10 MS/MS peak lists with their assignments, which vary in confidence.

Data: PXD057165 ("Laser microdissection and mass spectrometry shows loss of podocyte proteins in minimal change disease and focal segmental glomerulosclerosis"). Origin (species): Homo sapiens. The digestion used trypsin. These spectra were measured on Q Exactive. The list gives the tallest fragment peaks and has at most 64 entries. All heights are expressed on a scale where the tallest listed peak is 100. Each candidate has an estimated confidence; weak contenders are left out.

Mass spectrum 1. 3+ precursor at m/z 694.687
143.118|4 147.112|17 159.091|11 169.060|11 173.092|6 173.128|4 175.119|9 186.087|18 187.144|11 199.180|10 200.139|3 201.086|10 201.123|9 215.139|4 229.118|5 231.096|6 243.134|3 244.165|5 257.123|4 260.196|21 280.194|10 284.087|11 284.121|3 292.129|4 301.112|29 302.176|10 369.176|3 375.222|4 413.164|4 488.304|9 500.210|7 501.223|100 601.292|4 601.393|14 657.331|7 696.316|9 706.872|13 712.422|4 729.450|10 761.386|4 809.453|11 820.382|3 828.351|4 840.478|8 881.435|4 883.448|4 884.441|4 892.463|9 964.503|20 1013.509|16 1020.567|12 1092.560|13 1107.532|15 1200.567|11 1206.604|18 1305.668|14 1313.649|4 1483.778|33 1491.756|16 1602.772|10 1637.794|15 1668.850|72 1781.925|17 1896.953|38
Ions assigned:
y_1	147.112
b_2-NH3	169.060
b_2	186.087
int. GQA	257.123
b_3-NH3	284.087
b_3	301.112
y_12++	657.331
y_13++	706.872
b_12-H2O	1107.532
y_11	1200.567
y_12	1313.649
y_14	1483.778
y_16	1668.850
y_17	1781.925
y_18	1896.953
Candidate peptides: {"GQDLGQAVLDAGH[Carbamidomethyl]SVSTLEK": "35%"}
Observed mass: 2081.039 Da

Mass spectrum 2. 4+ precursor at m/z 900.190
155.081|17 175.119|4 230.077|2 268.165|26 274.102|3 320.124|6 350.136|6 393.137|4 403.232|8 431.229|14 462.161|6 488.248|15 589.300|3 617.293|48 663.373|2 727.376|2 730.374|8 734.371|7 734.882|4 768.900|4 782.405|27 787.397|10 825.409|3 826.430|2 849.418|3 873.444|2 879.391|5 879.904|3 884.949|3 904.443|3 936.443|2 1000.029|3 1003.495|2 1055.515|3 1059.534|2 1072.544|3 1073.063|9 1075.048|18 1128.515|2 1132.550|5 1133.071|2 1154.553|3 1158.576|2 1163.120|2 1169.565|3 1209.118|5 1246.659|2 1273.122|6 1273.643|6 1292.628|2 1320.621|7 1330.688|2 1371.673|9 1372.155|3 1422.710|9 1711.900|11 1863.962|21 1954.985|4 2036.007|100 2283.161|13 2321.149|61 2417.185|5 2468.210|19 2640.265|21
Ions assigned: none made
Candidate peptides: no confident match
Observed mass: 3596.731 Da

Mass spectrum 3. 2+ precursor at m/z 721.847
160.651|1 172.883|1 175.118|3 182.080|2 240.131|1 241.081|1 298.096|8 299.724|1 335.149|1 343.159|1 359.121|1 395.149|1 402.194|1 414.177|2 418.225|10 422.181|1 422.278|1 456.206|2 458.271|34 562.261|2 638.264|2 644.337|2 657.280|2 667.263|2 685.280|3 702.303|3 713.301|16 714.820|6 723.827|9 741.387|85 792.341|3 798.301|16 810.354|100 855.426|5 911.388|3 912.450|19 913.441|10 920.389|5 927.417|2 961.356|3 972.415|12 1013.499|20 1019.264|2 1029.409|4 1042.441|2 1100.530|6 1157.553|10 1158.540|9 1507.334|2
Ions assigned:
y_1	175.118
b_4	343.159
y_4	458.271
y_6	644.337
b_8-NH3	685.280
b_8	702.303
y_7	741.387
y_8	855.426
y_9	912.450
y_10	1013.499
y_11	1100.530
y_12	1157.553
Candidate peptides: {"GDLGSTGNPGEP[Oxidation]GLR": "70%"}
Observed mass: 1441.679 Da

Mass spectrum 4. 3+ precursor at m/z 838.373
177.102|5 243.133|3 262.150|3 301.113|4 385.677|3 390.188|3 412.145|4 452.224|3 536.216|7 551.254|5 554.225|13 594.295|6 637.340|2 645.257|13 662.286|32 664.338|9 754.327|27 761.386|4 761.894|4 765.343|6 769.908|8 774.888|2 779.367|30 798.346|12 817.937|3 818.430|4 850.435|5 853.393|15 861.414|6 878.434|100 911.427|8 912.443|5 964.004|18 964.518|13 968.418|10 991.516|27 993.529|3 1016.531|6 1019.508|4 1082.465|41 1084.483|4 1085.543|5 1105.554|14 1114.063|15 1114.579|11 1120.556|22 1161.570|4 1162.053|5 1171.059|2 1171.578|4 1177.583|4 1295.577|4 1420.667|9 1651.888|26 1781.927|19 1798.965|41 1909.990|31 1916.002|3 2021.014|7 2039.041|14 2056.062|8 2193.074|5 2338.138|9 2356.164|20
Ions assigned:
a_1	177.102
y_2	262.150
b_4-H2O	536.216
b_4	554.225
y_5	594.295
y_6	754.327
b_6	798.346
y_7	853.393
b_7	911.427
y_8	968.418
y_9	1082.465
y_11	1295.577
Candidate peptides: {"[Carbamidomethyl]-FTTM[Oxidation]PFLFC[Carbamidomethyl]NVNDVC[Carbamidomethyl]NFASR": "75%"}
Observed mass: 2512.097 Da

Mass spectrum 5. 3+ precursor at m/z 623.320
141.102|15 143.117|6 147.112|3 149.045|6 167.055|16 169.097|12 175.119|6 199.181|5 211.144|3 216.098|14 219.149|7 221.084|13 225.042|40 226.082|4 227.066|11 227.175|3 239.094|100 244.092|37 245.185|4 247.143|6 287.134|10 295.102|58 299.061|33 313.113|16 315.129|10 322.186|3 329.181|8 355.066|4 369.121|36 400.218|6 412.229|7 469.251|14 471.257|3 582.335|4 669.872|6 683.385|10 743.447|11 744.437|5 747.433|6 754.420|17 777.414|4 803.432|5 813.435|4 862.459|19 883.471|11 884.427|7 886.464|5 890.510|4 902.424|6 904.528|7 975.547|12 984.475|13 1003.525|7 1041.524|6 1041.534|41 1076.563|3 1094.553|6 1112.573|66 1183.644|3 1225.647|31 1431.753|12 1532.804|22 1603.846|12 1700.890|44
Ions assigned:
y_1	147.112
a_2	216.098
b_2-H2O	226.082
b_2-NH3	227.066
b_2	244.092
a_3	287.134
b_3	315.129
int. SQL	329.181
int. ASQL	400.218
y_3	412.229
y_4	469.251
y_5	582.335
y_13++	669.872
y_6	683.385
y_7	754.420
y_15++	777.414
y_8	883.471
y_10	1041.534
y_11-H2O	1094.553
y_11	1112.573
y_12	1225.647
Candidate peptides: {"DQASQLLAGTEATLGH[Carbamidomethyl]AK": "70%"}
Observed mass: 1866.938 Da

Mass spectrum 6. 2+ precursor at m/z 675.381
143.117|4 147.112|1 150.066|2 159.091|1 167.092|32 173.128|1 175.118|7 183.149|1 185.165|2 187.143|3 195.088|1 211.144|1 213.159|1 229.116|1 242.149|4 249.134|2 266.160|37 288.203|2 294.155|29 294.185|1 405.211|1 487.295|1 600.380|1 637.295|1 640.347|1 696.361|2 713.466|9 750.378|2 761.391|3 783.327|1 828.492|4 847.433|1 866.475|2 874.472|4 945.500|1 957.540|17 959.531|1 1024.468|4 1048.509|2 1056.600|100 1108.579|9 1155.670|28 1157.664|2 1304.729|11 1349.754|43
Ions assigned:
a_1	167.092
y_1	175.118
b_1	195.088
int. VE	229.116
int. QI	242.149
a_2	266.160
y_2	288.203
b_2	294.155
y_4	487.295
y_5	600.380
b_5	637.295
y_6	713.466
b_6	750.378
y_7	828.492
y_8	957.540
y_9	1056.600
y_10	1155.670
precursor	1349.754
Candidate peptides: {"[Carbamidomethyl]-HVVEDLIAQIR": "55%", "H[Carbamidomethyl]VVEDLIAQIR": "35%"}
Observed mass: 1348.747 Da

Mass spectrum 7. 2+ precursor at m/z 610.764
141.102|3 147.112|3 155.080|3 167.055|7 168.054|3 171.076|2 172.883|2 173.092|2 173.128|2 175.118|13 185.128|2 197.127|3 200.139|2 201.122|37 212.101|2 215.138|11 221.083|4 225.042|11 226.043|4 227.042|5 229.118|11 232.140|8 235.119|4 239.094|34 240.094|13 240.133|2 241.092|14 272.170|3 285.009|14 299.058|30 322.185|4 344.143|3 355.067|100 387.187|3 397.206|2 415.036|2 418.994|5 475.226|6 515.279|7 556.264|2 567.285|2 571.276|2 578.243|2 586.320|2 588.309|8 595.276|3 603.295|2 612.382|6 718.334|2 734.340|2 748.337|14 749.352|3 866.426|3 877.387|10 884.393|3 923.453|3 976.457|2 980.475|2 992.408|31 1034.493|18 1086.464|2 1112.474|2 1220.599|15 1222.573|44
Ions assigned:
y_1	175.118
a_2	201.122
b_2	229.118
y_2	232.140
b_3	344.143
y_4	475.226
y_5-NH3	571.276
y_5	588.309
y_6	748.337
y_7	877.387
y_8	992.408
Candidate peptides: {"DIDEC[Carbamidomethyl]LQN[Deamidated]GR": "95%"}
Observed mass: 1219.513 Da

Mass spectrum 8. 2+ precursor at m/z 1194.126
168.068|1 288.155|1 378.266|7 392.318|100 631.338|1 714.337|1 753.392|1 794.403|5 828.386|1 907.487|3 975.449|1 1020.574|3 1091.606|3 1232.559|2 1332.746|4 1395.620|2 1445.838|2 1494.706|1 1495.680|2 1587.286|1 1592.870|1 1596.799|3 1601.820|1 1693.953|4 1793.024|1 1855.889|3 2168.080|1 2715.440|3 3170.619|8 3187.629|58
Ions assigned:
y_7	753.392
y_15-H2O	1592.870
Candidate peptides: {"TFNVPAM[Oxidation]YVAIQAVLSLYASGR": "45%", "TFNVP[Oxidation]AMYVAIQAVLSLYASGR": "10%"}
Observed mass: 2386.237 Da

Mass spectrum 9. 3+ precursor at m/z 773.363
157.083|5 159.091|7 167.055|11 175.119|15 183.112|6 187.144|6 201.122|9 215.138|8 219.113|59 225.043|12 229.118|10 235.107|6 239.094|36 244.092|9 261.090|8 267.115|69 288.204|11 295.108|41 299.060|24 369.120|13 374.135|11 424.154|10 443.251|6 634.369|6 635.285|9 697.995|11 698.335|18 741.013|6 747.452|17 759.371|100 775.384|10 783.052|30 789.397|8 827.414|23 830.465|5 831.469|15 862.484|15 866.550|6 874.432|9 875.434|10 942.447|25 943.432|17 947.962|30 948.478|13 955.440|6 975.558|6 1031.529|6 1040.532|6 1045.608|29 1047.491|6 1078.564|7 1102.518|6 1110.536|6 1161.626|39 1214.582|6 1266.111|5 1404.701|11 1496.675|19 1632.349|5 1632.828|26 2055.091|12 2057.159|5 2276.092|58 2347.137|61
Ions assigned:
y_1	175.119
a_2	267.115
b_2	295.108
b_3	424.154
y_5	634.369
y_6	747.452
y_7	862.484
y_15++	874.432
y_16++	947.962
y_8	975.558
y_10	1161.626
y_12	1404.701
y_14	1632.828
Candidate peptides: {"YMEFDLN[Deamidated]NEGEIDLMSLKR": "80%", "YMEFDLNN[Deamidated]EGEIDLMSLKR": "15%"}
Observed mass: 2317.067 Da

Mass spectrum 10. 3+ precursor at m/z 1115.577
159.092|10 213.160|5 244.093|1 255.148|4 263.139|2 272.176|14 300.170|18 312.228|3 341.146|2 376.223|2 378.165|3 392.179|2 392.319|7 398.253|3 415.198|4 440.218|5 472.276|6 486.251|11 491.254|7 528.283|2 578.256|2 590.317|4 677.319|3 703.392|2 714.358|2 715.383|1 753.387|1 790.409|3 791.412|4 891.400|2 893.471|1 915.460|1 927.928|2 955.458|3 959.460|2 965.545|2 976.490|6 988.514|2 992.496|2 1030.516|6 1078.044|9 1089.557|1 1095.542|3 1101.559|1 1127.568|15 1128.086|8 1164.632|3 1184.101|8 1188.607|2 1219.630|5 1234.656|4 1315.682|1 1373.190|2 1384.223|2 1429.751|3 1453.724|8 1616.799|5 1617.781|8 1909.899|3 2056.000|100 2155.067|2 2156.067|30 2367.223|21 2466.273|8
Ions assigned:
W immonium	159.092
int. VL	213.160
int. EN	244.093
int. YV	263.139
a_2	272.176
b_2	300.170
int. VLV	312.228
int. PEN	341.146
int. YVL	376.223
int. DYV	378.165
int. LDY	392.179
int. WLD	415.198
y_4	472.276
b_3	486.251
int. LWLD	528.283
int. WLDY	578.256
b_5	714.358
y_15++	915.460
b_7	976.490
y_18++	1078.044
b_8	1089.557
y_19++	1127.568
y_20++	1184.101
y_10	1219.630
y_12	1453.724
y_13	1616.799
y_17	2056.000
y_18	2155.067
y_18 isotope	2156.067
y_20	2367.223
y_21	2466.273
Candidate peptides: {"WLWLDYVLVVPENVYSFGYLREEPLDK selected as M+2": "99%"}
Observed mass: 3343.709 Da (M+2 peak)